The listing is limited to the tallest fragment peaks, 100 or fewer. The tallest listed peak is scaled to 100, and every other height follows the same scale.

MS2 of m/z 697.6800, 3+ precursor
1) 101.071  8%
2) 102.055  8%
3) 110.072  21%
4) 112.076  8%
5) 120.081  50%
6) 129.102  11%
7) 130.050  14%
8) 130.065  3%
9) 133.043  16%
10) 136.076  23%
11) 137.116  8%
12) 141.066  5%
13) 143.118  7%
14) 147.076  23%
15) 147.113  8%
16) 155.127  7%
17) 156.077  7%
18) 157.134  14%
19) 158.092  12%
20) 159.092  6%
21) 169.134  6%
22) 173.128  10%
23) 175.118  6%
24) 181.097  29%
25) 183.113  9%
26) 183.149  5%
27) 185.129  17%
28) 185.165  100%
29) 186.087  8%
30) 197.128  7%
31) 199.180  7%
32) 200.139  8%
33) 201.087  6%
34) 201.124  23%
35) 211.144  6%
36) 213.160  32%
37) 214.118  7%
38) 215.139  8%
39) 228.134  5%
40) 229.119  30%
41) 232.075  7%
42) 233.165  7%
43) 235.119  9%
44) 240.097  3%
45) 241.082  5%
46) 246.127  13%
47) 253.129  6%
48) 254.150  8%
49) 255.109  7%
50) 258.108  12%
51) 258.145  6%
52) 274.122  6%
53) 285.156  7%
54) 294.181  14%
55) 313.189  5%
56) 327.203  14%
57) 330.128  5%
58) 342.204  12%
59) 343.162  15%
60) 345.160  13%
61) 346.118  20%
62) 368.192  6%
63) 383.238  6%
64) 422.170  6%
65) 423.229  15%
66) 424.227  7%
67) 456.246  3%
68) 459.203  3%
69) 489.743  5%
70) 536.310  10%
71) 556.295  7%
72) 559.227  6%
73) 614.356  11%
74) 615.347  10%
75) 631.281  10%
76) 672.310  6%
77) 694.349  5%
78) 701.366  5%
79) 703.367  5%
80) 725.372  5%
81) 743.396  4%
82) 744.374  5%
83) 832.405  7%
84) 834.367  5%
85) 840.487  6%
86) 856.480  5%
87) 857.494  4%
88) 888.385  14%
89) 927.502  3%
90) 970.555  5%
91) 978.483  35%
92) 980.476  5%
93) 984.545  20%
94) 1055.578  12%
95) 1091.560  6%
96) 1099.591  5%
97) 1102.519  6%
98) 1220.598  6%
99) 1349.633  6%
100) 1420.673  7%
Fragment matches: {"imm(Q)": 101.071, "imm(E)": 102.055, "imm(H)": 110.072, "imm(F)": 120.081, "y1-NH3": 130.050, "imm(C(cam))": 133.043, "y1": 147.076, "a2": 185.165, "b2": 213.160, "y2-H2O": 258.108, "internal-VNA": 285.156, "b3": 327.203, "internal-AEE": 330.128, "internal-AC[+57.0215]L": 345.160, "internal-NAC[+57.0215]": 346.118, "internal-NAC[+57.0215]L": 459.203, "y8++": 489.743, "internal-PHIHA": 556.295, "y5": 631.281, "internal-PHIHAF": 703.367, "b7-NH3": 725.372, "y6": 744.374, "y8": 978.483, "y17-H2O++": 980.476, "y9": 1091.560, "y10": 1220.598, "y11": 1349.633, "y12": 1420.673}
Matches: {"LVNAC[+57.0215]LAEELPHIHAFEQ": "99%"}
Chemical formula: C93H143N25O28S; Share of listed intensity explained: 42%; Backbone bonds with an ion: 10 of 17; Protein match: BolA-like protein 2 (BOLA2, Q9H3K6); Location: 55-72; Taxon: Homo sapiens

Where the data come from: The sample was prepared from Homo sapiens. The sample: material: formalin-fixed paraffin-embedded tumor tissue; clinical group: diffuse large B-cell lymphoma; mixed: patient tumor and super-SILAC cell line standard; extract: tryptic peptides, strong anion exchange fractionation. Ions fragmented via HCD.